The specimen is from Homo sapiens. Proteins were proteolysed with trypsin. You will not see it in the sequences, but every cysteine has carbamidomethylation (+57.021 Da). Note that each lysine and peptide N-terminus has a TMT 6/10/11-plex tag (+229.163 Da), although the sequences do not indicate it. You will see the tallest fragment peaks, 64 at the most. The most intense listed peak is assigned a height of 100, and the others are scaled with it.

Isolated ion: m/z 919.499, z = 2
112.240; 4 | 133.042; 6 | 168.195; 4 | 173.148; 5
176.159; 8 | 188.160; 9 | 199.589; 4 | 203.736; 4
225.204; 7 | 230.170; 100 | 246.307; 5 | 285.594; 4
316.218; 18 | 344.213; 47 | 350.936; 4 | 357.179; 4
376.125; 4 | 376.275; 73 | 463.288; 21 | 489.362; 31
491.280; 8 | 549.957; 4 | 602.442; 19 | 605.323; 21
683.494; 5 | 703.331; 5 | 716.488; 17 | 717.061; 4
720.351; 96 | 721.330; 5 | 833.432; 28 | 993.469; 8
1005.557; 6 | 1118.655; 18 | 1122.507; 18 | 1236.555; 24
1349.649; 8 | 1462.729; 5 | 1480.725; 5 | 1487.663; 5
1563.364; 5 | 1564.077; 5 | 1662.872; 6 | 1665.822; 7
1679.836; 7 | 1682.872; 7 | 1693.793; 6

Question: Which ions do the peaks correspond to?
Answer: 376.275 (y1); 489.362 (y2); 602.442 (y3); 716.488 (y4); 1005.557 (y6); 1118.655 (y7); 344.213 (b1); 491.280 (b2); 605.323 (b3); 720.351 (b4); 833.432 (b5); 993.469 (b6); 1122.507 (b7); 1236.555 (b8); 1349.649 (b9); 1462.729 (b10); 703.331 (b4-NH3); 316.218 (a1); 463.288 (a2); 357.179 (int(ENL)); 133.042 (Imm-C(cam)); 230.170 (intact tag)

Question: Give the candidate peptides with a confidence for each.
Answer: NFNDLCENLLK
Match confidence: secure

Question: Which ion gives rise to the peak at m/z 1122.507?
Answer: The peak at m/z 1122.507 comes from b7, that is, the first 7 residues (NFNDLCE), charge 1+.

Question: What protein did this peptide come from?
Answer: C2 domain-containing protein 5 (C2CD5, Q86YS7), residues 746 to 756.

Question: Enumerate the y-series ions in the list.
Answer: y1, y2, y3, y4, y6 and y7.